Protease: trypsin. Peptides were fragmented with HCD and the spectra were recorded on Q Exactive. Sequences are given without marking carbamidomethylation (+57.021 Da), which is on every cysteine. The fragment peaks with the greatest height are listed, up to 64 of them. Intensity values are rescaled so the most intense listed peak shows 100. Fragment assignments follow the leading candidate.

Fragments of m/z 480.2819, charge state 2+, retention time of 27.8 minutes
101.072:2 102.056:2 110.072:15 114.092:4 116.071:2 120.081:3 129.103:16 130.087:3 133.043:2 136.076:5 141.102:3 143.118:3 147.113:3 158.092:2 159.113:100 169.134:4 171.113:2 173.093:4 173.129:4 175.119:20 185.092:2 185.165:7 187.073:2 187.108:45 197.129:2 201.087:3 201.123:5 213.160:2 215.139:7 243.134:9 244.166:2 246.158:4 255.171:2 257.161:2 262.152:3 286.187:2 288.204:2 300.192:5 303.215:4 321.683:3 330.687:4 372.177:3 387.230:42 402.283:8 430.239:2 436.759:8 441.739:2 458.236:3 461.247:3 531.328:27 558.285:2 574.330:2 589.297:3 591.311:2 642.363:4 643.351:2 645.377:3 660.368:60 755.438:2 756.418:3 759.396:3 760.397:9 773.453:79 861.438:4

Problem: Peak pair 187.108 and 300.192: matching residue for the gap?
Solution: The spacing comes out at 113.084. That corresponds to leucine or isoleucine (L/I), residue mass 113.084.

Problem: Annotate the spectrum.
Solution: 159.113 = a2, 773.453 = y6, 660.368 = y5, 187.108 = b2, 387.230 = y6++, 531.328 = y4, 175.119 = y1, 243.134 = int IE, 402.283 = y3, 215.139 = int IE-CO, 185.165 = int VI-CO, 300.192 = b3, 303.215 = y2, 642.363 = y5-H2O, 330.687 = y5++, 321.683 = y5-H2O++, 372.177 = int IEE, 158.092 = y1-NH3, 213.160 = int VI, 102.056 = imm(E), 286.187 = y2-NH3, 755.438 = y6-H2O, 257.161 = y4-H2O++

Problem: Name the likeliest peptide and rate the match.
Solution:
1) SVIEEVKR 99%

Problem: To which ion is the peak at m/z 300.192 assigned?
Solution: That's b3 at m/z 300.192, in other words the first 3 residues (SVI), charge 1+.

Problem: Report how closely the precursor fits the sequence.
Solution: The m/z should be 480.2796 in theory, so the error is +4.7 ppm.

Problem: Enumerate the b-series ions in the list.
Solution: b2 and b3.